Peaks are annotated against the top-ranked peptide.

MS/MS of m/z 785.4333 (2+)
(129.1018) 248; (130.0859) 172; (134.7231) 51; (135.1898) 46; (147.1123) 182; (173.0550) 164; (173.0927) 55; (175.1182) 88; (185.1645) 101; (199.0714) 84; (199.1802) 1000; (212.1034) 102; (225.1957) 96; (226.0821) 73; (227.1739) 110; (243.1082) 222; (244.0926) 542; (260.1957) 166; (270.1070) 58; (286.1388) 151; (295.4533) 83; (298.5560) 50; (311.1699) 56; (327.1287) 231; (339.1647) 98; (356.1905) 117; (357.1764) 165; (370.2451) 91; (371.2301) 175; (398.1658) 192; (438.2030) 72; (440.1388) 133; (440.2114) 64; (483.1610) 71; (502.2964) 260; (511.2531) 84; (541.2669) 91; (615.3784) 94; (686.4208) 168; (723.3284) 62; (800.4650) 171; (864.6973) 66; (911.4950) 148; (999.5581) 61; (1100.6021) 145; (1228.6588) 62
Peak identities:
| m/z | ion |
|---|---|
| 147.1123 | y(1) +K |
| 260.1957 | y(2) +I |
| 502.2964 | y(4) +NQ |
| 615.3784 | y(5) +L |
| 686.4208 | y(6) +A |
| 800.4650 | y(7) +N |
| 999.5581 | y(9) +AQ |
| 1100.6021 | y(10) +T |
| 1228.6588 | y(12) +GA |
| 227.1739 | b(2) +II |
| 129.1018 | y(1)-H2O |
| 130.0859 | y(1)-NH3 |
| 370.2451 | y(3)-H2O |
| 371.2301 | y(3)-NH3 |
| 911.4950 | y(8)-NH3 |
| 199.1802 | a(2) |
| 173.0550 | internal DG |
| 173.0927 | internal AT |
| 243.1082 | internal QN |
| 244.0926 | internal DGA |
| 286.1388 | internal IDG |
| 356.1905 | internal LNQ |
| 357.1764 | internal IDGA |
Sequences that fit:
* IIDGATAQNALNQIK: 99%
Mods: none
Backbone bonds with an ion: 10 of 14
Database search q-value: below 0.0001
Taxon: Priestia megaterium
Measured neutral mass: 1568.852 Da
Order taken from the database: G4-A5, A7-Q8, N12-Q13

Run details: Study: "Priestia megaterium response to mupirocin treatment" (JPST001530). The sample was obtained from Priestia megaterium NBRC 15308 = ATCC 14581. Experimental condition: strain: NBRC 15308 (ATCC 14581). The digest was prepared with trypsin. Instrument used: Q Exactive.